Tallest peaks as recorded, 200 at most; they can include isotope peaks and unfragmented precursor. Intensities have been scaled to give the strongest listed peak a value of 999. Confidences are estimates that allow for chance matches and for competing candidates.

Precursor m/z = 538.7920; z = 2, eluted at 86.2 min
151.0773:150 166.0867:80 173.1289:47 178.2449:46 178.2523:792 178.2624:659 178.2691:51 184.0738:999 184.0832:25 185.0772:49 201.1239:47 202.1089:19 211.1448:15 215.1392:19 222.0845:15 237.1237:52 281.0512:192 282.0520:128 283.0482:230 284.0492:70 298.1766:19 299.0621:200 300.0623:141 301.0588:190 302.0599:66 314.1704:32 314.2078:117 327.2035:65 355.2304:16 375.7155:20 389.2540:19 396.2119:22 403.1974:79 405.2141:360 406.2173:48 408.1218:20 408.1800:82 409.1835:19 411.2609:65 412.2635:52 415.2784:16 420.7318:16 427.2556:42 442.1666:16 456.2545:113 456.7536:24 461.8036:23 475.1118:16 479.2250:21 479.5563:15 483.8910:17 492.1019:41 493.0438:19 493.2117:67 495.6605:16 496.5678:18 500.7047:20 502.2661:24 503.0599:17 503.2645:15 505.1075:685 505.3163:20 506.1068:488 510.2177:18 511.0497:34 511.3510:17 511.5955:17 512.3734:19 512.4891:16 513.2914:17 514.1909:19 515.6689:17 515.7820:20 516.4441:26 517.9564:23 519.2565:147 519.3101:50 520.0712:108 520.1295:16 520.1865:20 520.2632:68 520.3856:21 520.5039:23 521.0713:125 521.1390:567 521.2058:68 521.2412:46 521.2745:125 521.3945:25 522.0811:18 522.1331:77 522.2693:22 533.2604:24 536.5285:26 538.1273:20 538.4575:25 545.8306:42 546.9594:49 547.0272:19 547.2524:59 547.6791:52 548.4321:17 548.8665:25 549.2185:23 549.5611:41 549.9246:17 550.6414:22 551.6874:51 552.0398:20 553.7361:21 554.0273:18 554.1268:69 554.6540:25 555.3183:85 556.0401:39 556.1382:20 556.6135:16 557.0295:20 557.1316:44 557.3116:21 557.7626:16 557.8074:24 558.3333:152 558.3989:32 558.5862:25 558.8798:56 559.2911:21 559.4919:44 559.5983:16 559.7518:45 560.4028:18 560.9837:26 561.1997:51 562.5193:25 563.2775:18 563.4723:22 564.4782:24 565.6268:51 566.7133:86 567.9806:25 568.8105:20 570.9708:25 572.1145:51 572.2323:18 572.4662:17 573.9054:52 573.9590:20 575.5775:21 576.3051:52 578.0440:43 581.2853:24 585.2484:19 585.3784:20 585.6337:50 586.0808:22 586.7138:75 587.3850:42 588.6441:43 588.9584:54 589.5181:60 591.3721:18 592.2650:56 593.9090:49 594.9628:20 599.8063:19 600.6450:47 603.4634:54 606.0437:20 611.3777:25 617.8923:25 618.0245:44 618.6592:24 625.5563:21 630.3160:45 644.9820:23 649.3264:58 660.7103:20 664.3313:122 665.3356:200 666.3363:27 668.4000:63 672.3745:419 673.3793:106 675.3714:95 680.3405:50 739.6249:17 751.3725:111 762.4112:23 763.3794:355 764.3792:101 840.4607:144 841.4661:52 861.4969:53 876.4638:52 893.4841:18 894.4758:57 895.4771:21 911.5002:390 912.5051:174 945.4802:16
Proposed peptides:
* TVLPFNPAAF, confident
Elemental formula: C53H77N11O13
Calculated monoisotopic mass: 1075.5702 Da
Explained intensity: 21%
Backbone bonds with an ion: 7 of 9
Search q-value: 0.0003
Source protein: Proteasome adapter and scaffold protein ECM29 (ECPAS, Q5VYK3)
Protein positions: 583-592
Protein's organism: Homo sapiens
Measured neutral mass: 1075.569 Da
Order not fixed by the main ion series: T1-V2, P7-A8
Fragment assignments: 672.37 is b6, 911.50 is b9, 405.21 is y4, 763.38 is y7, 912.51 is b9 isotope, 558.33 is b5, 519.26 is y5, 840.46 is b8, 314.21 is b3, 673.38 is b6 isotope, 764.38 is y7 isotope, 166.09 is y1, 411.26 is b4, 894.48 is b9-NH3, 841.47 is b8 isotope, 237.12 is y2, 876.46 is y8, 406.22 is y4 isotope, 201.12 is b2, 173.13 is a2, 895.48 is b9-NH3 isotope, 893.48 is b9-H2O

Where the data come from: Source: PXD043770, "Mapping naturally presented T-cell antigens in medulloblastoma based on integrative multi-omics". Source organism: Homo sapiens. The analysis was done without digesting the sample with a protease. Acquisition details: instrument Orbitrap Fusion Lumos, fragmentation CID.